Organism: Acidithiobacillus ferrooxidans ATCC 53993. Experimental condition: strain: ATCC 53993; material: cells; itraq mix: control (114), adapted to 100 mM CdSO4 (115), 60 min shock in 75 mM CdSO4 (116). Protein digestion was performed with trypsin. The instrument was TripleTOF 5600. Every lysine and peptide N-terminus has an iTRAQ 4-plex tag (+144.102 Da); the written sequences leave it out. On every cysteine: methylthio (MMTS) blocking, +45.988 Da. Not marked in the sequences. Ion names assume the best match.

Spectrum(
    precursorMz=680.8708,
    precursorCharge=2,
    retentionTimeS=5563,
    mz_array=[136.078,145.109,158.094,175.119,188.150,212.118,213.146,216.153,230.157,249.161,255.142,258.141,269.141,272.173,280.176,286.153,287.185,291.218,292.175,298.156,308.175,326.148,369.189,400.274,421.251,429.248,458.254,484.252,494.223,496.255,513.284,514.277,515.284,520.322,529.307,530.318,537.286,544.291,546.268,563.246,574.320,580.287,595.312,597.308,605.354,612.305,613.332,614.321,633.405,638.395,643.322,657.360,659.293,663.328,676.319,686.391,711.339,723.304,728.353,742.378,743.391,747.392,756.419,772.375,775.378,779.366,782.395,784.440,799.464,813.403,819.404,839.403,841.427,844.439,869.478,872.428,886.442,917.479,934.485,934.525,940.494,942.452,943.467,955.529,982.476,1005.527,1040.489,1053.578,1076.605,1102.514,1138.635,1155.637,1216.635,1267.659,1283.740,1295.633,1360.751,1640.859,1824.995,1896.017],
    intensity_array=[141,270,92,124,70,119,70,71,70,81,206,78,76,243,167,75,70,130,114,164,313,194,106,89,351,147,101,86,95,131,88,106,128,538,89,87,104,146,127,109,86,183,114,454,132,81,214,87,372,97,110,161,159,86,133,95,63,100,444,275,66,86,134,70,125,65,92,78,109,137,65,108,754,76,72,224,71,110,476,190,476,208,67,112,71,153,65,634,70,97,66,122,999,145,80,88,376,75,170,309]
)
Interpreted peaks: imm(Y) 136.078, cleaved tag 145.109, y1-NH3 158.094, y1 175.119, y2-NH3 255.142, y2 272.173, a1 280.176, b1 308.175, y3-NH3 369.189, b2 421.251, b3 520.322, y5-NH3 580.287, y5 597.308, b4 633.405, y6 728.353, y7 841.427, y8 940.494, y9 1053.578, precursor 1360.751
Peptide: YLVLMPNNPR
Match confidence: high, 99%
Modified residues: only the fixed ones; Monoisotopic mass: 1359.7455 Da; Explained intensity: 38%; Bonds covered: 7 of 9; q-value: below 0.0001; Observed mass: 1359.727 Da